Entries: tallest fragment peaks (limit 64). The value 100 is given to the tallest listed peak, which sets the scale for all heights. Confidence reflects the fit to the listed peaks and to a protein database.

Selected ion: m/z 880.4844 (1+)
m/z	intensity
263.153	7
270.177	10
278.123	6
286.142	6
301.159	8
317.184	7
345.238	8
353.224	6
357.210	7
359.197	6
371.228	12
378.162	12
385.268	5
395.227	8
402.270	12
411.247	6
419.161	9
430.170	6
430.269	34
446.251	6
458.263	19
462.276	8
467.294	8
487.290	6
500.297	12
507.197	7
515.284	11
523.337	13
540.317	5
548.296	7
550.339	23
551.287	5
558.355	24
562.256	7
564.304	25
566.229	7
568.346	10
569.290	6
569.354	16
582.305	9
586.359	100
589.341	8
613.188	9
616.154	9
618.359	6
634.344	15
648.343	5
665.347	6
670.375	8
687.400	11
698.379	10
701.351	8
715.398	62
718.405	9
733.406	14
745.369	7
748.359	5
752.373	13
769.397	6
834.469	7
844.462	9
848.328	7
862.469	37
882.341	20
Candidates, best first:
- KSTIGVEF 99%
Mods: none
Elemental formula: C40H65N9O13
Precursor error: +7.9 ppm
Explained intensity: 49%
Bond coverage: 7 of 7
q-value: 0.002
Stretches of unproven order: none
Fragment assignments:
270.18 int IGV
286.14 int GVE
317.18 b3+
359.20 int STIG
371.23 int TIGV
402.27 a4+
430.27 b4+
487.29 b5+
558.36 a6+
564.30 y5+
568.35 b6-H2O+
586.36 b6+
665.35 y6+
687.40 a7+
698.38 b7-NH3+
715.40 b7+
752.37 y7+
862.47 precursor-H2O+

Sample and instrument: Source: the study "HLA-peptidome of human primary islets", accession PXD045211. In terms of species, the sample is from Homo sapiens. Experimental condition: material: pancreatic islets; clinical group: non-diabetic donor; treatment: none (untreated); extract: HLA class I-bound peptides (W6/32 immunoprecipitation). Peptides analyzed as is, no protease digest. Acquisition was done on timsTOF SCP.